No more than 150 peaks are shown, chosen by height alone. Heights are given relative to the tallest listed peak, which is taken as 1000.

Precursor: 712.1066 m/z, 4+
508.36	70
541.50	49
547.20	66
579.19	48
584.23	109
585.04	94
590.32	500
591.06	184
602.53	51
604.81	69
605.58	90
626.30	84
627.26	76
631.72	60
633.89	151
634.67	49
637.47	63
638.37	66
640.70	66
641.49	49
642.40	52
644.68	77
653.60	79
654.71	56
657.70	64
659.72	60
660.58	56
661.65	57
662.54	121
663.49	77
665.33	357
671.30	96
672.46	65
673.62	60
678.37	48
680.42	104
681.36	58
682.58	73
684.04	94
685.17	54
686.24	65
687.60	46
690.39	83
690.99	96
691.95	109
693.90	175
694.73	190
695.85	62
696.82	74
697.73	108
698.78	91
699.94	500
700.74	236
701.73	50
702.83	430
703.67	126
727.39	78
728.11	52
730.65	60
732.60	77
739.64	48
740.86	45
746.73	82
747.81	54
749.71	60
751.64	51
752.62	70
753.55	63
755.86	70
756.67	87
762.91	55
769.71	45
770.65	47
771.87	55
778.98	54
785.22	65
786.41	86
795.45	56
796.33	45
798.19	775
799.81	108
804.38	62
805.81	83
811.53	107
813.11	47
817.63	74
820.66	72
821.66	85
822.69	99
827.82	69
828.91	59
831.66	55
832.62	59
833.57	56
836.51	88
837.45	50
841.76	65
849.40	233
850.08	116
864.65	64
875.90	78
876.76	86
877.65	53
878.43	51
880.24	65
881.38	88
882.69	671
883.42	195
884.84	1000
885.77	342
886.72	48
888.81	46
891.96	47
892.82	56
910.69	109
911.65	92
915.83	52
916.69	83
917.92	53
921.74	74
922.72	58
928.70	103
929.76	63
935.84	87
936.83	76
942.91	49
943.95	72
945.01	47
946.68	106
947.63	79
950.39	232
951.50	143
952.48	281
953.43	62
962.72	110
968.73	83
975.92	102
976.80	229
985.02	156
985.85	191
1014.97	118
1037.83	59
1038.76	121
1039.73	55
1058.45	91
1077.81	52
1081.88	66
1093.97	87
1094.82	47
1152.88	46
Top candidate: none found

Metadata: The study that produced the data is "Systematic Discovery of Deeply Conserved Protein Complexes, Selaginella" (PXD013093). Source species: Selaginella moellendorffii. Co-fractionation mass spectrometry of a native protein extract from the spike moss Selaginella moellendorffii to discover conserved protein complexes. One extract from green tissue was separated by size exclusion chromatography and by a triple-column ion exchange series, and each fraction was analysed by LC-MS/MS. Sample details: run type: fraction series; material: green tissue; extract: native protein extract, size exclusion chromatography; fraction: SEC fraction 23. Protein digestion was performed with trypsin. Measurements were performed with Orbitrap Fusion Lumos as the instrument. Fragment masses are of low resolution, good to about 0.5 m/z.